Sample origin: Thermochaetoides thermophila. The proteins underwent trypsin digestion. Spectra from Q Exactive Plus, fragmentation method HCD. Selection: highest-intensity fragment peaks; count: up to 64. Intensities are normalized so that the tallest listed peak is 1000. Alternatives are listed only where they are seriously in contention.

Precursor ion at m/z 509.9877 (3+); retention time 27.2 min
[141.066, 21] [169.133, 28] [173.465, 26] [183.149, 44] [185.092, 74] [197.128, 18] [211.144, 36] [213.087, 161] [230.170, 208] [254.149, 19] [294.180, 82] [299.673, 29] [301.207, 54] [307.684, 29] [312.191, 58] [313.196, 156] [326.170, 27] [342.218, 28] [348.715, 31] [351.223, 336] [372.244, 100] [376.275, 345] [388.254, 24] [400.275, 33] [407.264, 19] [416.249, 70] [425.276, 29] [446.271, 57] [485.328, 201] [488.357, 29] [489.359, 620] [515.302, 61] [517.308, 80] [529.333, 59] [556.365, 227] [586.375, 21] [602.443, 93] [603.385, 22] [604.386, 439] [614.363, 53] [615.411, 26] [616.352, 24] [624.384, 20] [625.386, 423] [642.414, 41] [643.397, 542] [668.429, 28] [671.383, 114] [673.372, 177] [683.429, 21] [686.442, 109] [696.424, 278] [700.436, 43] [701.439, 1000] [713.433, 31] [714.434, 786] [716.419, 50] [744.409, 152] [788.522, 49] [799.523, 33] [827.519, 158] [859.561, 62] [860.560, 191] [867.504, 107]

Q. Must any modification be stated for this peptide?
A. Yes. Modification(s): a TMT 6/10/11-plex tag on the N-terminus and a TMT 6/10/11-plex tag on K11.

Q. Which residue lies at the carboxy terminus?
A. Lysine (K)

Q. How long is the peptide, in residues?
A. Residues: 11.

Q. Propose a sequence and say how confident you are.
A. [TMT6plex]-AALASALPDLK[TMT6plex] [firm]

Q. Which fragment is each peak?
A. 183.149 = LP-CO internal, 185.092 = PD-CO internal, 211.144 = LP internal, 213.087 = PD internal, 230.170 = cleaved tag, 294.180 = y3-NH3++, 301.207 = b1, 326.170 = LPD internal, 342.218 = y4-H2O++, 351.223 = y4++, 372.244 = b2, 376.275 = y1, 485.328 = b3, 489.359 = y2, 556.365 = b4, 586.375 = y3-H2O, 604.386 = y3, 625.386 = b5-H2O, 643.397 = b5, 683.429 = y4-H2O, 686.442 = a6, 696.424 = b6-H2O, 701.439 = y4, 714.434 = b6, 799.523 = a7, 827.519 = b7

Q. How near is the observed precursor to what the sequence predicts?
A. The error is -1.6 ppm, given a calculated m/z of 509.9885.

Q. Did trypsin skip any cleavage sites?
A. The peptide contains none.

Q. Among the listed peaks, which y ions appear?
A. y1, y2, y3 and y4.

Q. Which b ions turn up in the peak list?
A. b1, b2, b3, b4, b5, b6 and b7.